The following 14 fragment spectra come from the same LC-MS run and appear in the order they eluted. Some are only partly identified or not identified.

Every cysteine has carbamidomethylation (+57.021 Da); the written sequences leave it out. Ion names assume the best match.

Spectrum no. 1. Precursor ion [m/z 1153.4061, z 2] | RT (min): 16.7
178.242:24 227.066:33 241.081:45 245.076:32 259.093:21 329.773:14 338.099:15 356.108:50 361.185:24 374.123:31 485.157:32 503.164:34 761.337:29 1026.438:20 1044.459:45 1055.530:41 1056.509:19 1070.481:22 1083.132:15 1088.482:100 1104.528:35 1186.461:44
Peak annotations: {"y3": 361.185, "y10": 1186.461, "b2": 245.076, "b3": 374.123, "b4": 503.164, "y7-98": 761.337, "y10-98": 1088.482, "b2-18": 227.066, "b3-18": 356.108, "b4-18": 485.157, "internal EE-18": 241.081, "internal EE": 259.093}
Candidate: EDEEEDEDEPTETETS(+79.97)GER
Est. probability: 0.50
Alternative assignments: EDEEEDEDEPTET(+79.97)ETSGER [0.25]; EDEEEDEDEPTETET(+79.97)SGER [0.15]
Positional isomers that this scan does not fully resolve.
Measured neutral mass: 2304.798 Da

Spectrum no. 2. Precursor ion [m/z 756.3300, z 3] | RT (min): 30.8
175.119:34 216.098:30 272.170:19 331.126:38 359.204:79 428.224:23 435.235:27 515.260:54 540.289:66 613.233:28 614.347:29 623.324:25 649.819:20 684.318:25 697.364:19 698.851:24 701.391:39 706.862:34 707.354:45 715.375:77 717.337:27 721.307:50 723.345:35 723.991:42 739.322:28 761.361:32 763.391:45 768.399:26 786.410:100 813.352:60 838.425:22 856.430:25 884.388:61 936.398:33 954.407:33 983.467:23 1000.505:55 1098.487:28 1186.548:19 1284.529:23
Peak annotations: {"y1": 175.119, "y3": 359.204, "y5": 613.233, "y7": 813.352, "y8": 884.388, "y9": 983.467, "y10": 1098.487, "b6": 739.322, "b8": 954.407, "b11": 1284.529, "y4-98": 428.224, "y5-98": 515.260, "y7-98": 715.375, "y8-98": 786.410, "y10-98": 1000.505, "b5-98": 540.289, "b8-98": 856.430, "b8-18": 936.398, "b11-98": 1186.548, "internal QS": 216.098, "internal SQD": 331.126}
Candidate: RQSS(+79.97)VTSQSQDVASLSS(+79.97)PSR
Est. probability: 0.55
Alternative assignments: RQS(+79.97)SVTSQSQDVASLSS(+79.97)PSR [0.35]
Positional isomers that this scan does not fully resolve.
Measured neutral mass: 2265.968 Da

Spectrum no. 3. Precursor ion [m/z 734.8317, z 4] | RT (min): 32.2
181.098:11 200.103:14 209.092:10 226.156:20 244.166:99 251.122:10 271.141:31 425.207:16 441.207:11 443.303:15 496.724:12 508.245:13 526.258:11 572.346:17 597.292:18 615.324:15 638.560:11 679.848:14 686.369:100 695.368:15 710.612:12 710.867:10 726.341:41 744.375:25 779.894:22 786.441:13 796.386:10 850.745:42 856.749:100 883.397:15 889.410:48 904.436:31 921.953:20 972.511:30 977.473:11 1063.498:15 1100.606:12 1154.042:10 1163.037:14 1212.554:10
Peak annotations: {"y2": 244.166, "y4": 443.303, "y5": 572.346, "y7": 786.441, "y9": 972.511, "y10": 1100.606, "y11^2+": 615.324, "y12^2+": 679.848, "y13^2+": 744.375, "y14^2+": 779.894, "y24^3+": 889.410, "b3": 271.141, "b8": 796.386, "y2-18": 226.156, "y17-98^2+": 921.953, "internal PPTE": 425.207, "internal PPTET": 526.258, "internal PPTETA": 597.292}
Candidate: AAQPPTETAES(+79.97)SQAEEEKDAVDEAKPK
Est. probability: 0.55
Alternative assignments: AAQPPTETAESS(+79.97)QAEEEKDAVDEAKPK [0.40]
Positional isomers that this scan does not fully resolve.
Measured neutral mass: 2935.298 Da

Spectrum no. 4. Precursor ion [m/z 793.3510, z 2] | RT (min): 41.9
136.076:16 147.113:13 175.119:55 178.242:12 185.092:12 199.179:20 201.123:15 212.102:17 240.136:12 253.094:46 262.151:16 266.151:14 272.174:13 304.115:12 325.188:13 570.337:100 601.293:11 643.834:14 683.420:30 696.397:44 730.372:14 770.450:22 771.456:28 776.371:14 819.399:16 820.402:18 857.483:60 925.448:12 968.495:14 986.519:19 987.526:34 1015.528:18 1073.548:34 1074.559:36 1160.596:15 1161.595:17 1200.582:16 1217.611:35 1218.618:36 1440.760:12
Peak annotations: {"y1": 175.119, "y5": 570.337, "y6": 683.420, "y7": 770.450, "y8": 857.483, "y9": 986.519, "y10": 1073.548, "y11": 1160.596, "y12": 1217.611, "y12-17": 1200.582, "internal SL": 201.123, "internal PN": 212.102, "internal SSE": 304.115, "internal LPN": 325.188, "y10 isotope": 1074.559, "y11 isotope": 1161.595, "y12 isotope": 1218.618}
Candidate: NS(+79.97)SGSSESSLPNLAR
Est. probability: 0.75
Alternative assignments: NSS(+79.97)GSSESSLPNLAR [0.25]
Positional isomers that this scan does not fully resolve.
Measured neutral mass: 1584.687 Da

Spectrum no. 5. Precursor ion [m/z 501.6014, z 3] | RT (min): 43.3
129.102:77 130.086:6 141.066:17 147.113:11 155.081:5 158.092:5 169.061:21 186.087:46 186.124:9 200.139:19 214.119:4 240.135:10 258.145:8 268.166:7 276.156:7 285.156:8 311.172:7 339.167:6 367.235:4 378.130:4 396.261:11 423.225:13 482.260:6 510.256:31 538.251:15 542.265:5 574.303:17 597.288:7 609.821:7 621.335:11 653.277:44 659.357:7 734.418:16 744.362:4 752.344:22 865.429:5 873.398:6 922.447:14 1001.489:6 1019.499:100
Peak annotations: {"y1": 147.113, "y2": 276.156, "y3": 423.225, "y4": 538.251, "y5": 653.277, "y6": 752.344, "y7": 865.429, "y8": 922.447, "y9": 1019.499, "y9^2+": 510.256, "y10^2+": 574.303, "y11^2+": 609.821, "y12^2+": 659.357, "b2": 186.087, "b3": 285.156, "y1-18": 129.102, "y1-17": 130.086, "y2-18": 258.145, "y9-18": 1001.489, "b2-17": 169.061, "b4-17": 339.167, "b7-17": 621.335, "b7-17^2+": 311.172, "b8-17": 734.418, "a2": 158.092, "internal PG": 155.081, "internal NV-28": 186.124, "internal AK": 200.139, "internal NV": 214.119, "internal PGL": 268.166, "internal PGLV": 367.235, "internal DDF": 378.130, "internal VAKP": 396.261, "internal PGLVD": 482.260, "internal PGLVDD": 597.288}
Candidate: ANVAKPGLVDDFEK
Est. probability: 0.99
Alternative assignments: n/a
Bonds covered: 12 of 13 | Measured neutral mass: 1501.782 Da | Residues the ladder does not order: A1-N2

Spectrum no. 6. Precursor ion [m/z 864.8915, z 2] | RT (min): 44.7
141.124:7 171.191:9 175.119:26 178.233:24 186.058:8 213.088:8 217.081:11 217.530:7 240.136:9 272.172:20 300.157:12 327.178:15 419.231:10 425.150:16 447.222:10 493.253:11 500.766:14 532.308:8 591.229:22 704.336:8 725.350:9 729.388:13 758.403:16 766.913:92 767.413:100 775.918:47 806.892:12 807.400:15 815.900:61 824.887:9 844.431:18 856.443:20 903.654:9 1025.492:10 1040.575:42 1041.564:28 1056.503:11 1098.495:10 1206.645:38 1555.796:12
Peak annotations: {"y1": 175.119, "y2": 272.172, "y7": 729.388, "y10": 1040.575, "b3": 425.150, "y12-98": 1206.645, "b3-98": 327.178, "b5-98": 591.229, "prec-98^2+": 815.900, "internal LGE": 300.157}
Candidate: TRS(+79.97)PS(+79.97)PTLGESLAPR
Est. probability: 0.85
Alternative assignments: n/a
Bonds covered: 5 of 14 | Measured neutral mass: 1727.768 Da | Residues the ladder does not order: T1-S3, P4-S5, P6-L8, G9-A13

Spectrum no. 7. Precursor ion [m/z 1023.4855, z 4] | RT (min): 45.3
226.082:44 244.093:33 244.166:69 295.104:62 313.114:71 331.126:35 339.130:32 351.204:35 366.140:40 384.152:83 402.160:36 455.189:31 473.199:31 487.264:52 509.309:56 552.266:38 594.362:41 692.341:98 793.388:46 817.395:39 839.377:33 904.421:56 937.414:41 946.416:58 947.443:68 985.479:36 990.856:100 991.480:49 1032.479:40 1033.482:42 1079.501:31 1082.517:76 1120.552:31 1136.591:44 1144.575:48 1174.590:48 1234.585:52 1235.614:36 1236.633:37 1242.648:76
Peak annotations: {"y2": 244.166, "y6": 692.341, "y7": 793.388, "y10": 1120.552, "y11": 1234.585, "b2": 244.093, "b3": 331.126, "b4": 402.160, "b5": 473.199, "y6-98": 594.362, "y8-17": 904.421, "y9-17": 1032.479, "y10-17^2+": 552.266, "b2-18": 226.082, "b3-18": 313.114, "b4-18": 384.152, "b5-18": 455.189, "y9-17 isotope": 1033.482}
Candidate: ENSAAPSPGRPQSAS(+79.97)PAKEEQKSETLVNAQQTPLGT(+79.97)PK
Est. probability: 0.25
Alternative assignments: ENSAAPS(+79.97)PGRPQSASPAKEEQKSETLVNAQQTPLGT(+79.97)PK [0.20]; ENSAAPSPGRPQS(+79.97)ASPAKEEQKSETLVNAQQTPLGT(+79.97)PK [0.10]
Positional isomers that this scan does not fully resolve.
Measured neutral mass: 4089.913 Da

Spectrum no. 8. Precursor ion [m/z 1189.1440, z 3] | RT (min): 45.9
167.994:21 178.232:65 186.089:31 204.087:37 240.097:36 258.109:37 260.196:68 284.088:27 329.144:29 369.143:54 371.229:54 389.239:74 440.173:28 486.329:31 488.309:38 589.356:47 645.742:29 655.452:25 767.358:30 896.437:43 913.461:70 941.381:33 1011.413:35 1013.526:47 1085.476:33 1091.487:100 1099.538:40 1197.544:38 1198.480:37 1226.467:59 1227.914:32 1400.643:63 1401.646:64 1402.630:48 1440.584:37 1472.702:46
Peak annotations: {"y2": 260.196, "y3": 389.239, "y4": 488.309, "y5": 589.356, "b2": 186.089, "b11": 1226.467, "y3-18": 371.229, "y11-98": 1197.544, "b3-17": 284.088, "b17-17^2+": 941.381, "a11": 1198.480, "internal EAG-18": 240.097, "internal EAG": 258.109, "internal QEA": 329.144}
Candidate: GQDNQDSSHQESSLQQEAGEDSVS(+79.97)S(+79.97)GETVELK
Est. probability: 0.30
Alternative assignments: GQDNQDSSHQESSLQQEAGEDS(+79.97)VS(+79.97)SGETVELK [0.15]; GQDNQDSSHQESSLQQEAGEDS(+79.97)VSS(+79.97)GETVELK [0.10]
Positional isomers that this scan does not fully resolve.
Measured neutral mass: 3564.410 Da

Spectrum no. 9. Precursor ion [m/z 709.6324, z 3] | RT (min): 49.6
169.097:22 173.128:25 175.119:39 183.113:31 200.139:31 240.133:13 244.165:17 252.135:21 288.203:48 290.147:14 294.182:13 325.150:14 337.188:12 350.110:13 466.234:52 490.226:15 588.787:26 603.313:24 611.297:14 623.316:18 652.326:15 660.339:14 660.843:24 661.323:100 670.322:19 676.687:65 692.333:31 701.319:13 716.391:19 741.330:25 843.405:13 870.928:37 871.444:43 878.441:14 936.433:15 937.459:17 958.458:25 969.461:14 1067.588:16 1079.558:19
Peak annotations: {"y1": 175.119, "y2": 290.147, "y4": 490.226, "y5": 603.313, "y6": 716.391, "y9": 1079.558, "y11-98^2+": 623.316, "b3-17": 325.150, "a2": 200.139}
Candidate: QVNSTSS(+79.97)PS(+79.97)PEHLLAEDR
Est. probability: 0.40
Alternative assignments: QVNS(+79.97)TSSPS(+79.97)PEHLLAEDR [0.20]; QVNSTS(+79.97)SPS(+79.97)PEHLLAEDR [0.15]; QVNST(+79.97)SSPS(+79.97)PEHLLAEDR [0.10]
Positional isomers that this scan does not fully resolve.
Measured neutral mass: 2125.875 Da

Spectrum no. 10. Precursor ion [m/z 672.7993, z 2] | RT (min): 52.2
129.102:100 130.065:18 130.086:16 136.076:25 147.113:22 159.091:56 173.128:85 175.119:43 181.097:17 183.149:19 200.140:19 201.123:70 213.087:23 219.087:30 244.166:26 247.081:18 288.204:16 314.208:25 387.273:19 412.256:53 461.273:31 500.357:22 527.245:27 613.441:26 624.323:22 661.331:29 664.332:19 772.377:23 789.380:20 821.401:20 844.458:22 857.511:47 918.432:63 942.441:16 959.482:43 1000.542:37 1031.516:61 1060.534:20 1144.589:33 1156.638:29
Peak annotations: {"y1": 147.113, "y4": 412.256, "y8": 942.441, "y1-18": 129.102, "y1-17": 130.086, "y2-18": 200.140, "y2-17": 201.123, "y8-98": 844.458, "y9-98": 959.482, "y10-98": 1060.534, "imm Y": 136.076, "imm W": 159.091}
Candidate: WTDYSLS(+79.97)PPAK
Est. probability: 0.80
Alternative assignments: WTDYS(+79.97)LSPPAK [0.20]
Positional isomers that this scan does not fully resolve.
Measured neutral mass: 1343.584 Da

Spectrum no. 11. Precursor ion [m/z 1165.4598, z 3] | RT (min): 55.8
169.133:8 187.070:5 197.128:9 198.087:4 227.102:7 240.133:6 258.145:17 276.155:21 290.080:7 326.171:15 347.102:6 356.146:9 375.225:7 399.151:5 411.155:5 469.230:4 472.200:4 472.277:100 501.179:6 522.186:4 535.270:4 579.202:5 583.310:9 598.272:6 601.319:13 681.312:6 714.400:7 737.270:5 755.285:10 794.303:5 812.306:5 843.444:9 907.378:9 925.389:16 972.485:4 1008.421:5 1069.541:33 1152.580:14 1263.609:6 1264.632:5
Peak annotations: {"y2": 276.155, "y3": 375.225, "y4": 472.277, "y5": 601.319, "y6": 714.400, "y7": 843.444, "y8": 972.485, "y9": 1069.541, "y9^2+": 535.270, "y2-18": 258.145, "y5-18": 583.310, "y10-98": 1152.580, "b3-18": 198.087, "b8-98": 755.285, "b9-98": 812.306, "b10-98": 925.389, "internal PV-28": 169.133, "internal EG": 187.070, "internal PV": 197.128, "internal PE": 227.102, "internal EC": 290.080, "internal EPV": 326.171, "internal GEC": 347.102, "internal PEE": 356.146, "internal PDEG": 399.151, "internal PEEL": 469.230, "internal PEELE": 598.272}
Candidate: GSAES(+79.97)PDEGITTTEGEGECEQT(+79.97)PEELEPVEK
Est. probability: 0.70
Alternative assignments: GS(+79.97)AESPDEGITTTEGEGECEQT(+79.97)PEELEPVEK [0.15]
Positional isomers that this scan does not fully resolve.
Measured neutral mass: 3493.358 Da

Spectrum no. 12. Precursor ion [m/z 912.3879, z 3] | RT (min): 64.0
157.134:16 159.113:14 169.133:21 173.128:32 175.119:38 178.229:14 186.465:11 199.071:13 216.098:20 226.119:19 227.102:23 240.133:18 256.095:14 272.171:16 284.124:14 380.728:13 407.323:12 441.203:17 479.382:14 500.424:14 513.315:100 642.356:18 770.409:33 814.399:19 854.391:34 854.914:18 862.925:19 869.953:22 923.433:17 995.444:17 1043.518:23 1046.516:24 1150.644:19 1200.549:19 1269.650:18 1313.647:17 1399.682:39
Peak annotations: {"y1": 175.119, "y4": 513.315, "y5": 642.356, "y6": 770.409, "y9": 1043.518, "b2": 216.098, "y13-98": 1399.682, "b2-17": 199.071}
Candidate: TNS(+79.97)PDLDSQSLSLS(+79.97)SGTDQEPLQR
Est. probability: 0.35
Alternative assignments: TNS(+79.97)PDLDSQSLSLSS(+79.97)GTDQEPLQR [0.30]; TNSPDLDS(+79.97)QSLSLS(+79.97)SGTDQEPLQR [0.05]; TNSPDLDS(+79.97)QSLSLSS(+79.97)GTDQEPLQR [0.05]
Positional isomers that this scan does not fully resolve.
Measured neutral mass: 2734.142 Da

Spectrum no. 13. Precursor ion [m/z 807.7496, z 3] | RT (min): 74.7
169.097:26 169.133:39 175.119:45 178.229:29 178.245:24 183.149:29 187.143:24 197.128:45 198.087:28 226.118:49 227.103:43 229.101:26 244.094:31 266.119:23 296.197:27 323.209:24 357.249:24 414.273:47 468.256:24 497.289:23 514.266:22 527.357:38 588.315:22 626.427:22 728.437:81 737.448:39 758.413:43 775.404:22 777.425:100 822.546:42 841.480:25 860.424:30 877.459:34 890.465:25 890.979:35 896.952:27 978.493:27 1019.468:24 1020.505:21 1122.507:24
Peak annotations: {"y3": 357.249, "y4": 414.273, "y5": 527.357, "y6": 626.427, "y8": 822.546, "y14^2+": 777.425, "y16^2+": 890.465, "b2": 244.094, "y14-98^2+": 728.437, "y16-98^2+": 841.480, "internal PVV": 296.197, "internal PPK": 323.209, "internal PKNQ": 468.256}
Candidate: DQGPMLPEPPKNQS(+79.97)PVVLGPIK
Est. probability: 0.90
Alternative assignments: n/a
Bonds covered: 8 of 21 | Measured neutral mass: 2420.227 Da | Residues the ladder does not order: D1-Q2, G3-L6, P7-E8, P9-S14, P15-V16, P20-K22

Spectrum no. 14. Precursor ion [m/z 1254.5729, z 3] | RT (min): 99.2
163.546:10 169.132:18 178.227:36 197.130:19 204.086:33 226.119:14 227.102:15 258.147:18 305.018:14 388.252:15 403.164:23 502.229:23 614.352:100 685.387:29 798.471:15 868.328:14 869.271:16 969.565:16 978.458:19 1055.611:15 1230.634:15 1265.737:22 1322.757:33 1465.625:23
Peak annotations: {"y3": 388.252, "y5": 614.352, "y6": 685.387, "y7": 798.471, "y10": 1055.611, "y12": 1265.737, "y13": 1322.757, "b7": 869.271, "y2-17": 258.147, "internal PE": 227.102}
Candidate: ARDS(+79.97)DDENGPDDEDAVASAVGCLGPLSGLLAPELQK
Est. probability: 0.40
Alternative assignments: ARDSDDENGPDDEDAVAS(+79.97)AVGCLGPLSGLLAPELQK [0.20]
Positional isomers that this scan does not fully resolve.
Measured neutral mass: 3760.697 Da

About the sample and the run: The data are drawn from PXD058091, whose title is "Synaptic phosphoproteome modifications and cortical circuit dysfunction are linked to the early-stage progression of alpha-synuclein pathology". The sample was prepared from Mus musculus. Sample conditions: strain: C57; material: sensorimotor cortex homogenate; treatment: alpha-synuclein preformed fibrils; time: 3 months post-injection; extract: phosphopeptide enrichment (PolyMAC). Peptides were generated by digestion with trypsin. Note that the data were acquired on Orbitrap Fusion Lumos with HCD fragmentation.